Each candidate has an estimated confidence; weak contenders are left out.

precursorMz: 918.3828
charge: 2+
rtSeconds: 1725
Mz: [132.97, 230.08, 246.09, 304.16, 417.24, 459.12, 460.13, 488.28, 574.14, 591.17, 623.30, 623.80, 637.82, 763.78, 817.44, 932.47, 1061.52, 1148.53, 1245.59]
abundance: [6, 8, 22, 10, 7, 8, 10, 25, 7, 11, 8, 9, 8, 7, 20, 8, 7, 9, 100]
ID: MNDDDPSEDTDIAIER
Probability: 99%
Close rivals: nothing close
Bond coverage: 9 of 15; Organism: Caulobacter vibrioides; Neutral mass: 1834.751 Da; Order not fixed by the main ion series: M1-N2, T10-I12, E15-R16
Marked peaks:
- y2 +ER, 304.16
- y3 +I, 417.24
- y4 +A, 488.28
- y7 +TDI, 817.44
- y8 +D, 932.47
- y9 +E, 1061.52
- y10 +S, 1148.53
- y11 +P, 1245.59
- y11^2, 623.30
- b2 +MN, 246.09
- b5 +DDD, 591.17
- b4-NH3, 459.12
- b5-NH3, 574.14
- int(ND), 230.08
- int(NDDD), 460.13
- y11^2 iso1, 623.80

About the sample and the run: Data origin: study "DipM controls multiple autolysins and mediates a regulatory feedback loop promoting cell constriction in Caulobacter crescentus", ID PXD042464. The sample under study is from Caulobacter vibrioides. Formaldehyde-crosslinked cells grown in M2G with xylose were lysed (French press, Triton X-100), anti-FLAG magnetic bead pull-down, on-bead trypsin digestion, C18 cleanup, LC-MS/MS on Q Exactive Plus. Sample details: strain: NA1000 derivative; material: cells; extract: anti-FLAG co-immunoprecipitation after formaldehyde crosslinking. Proteins were digested with trypsin. Run on Q Exactive Plus, fragmented with HCD.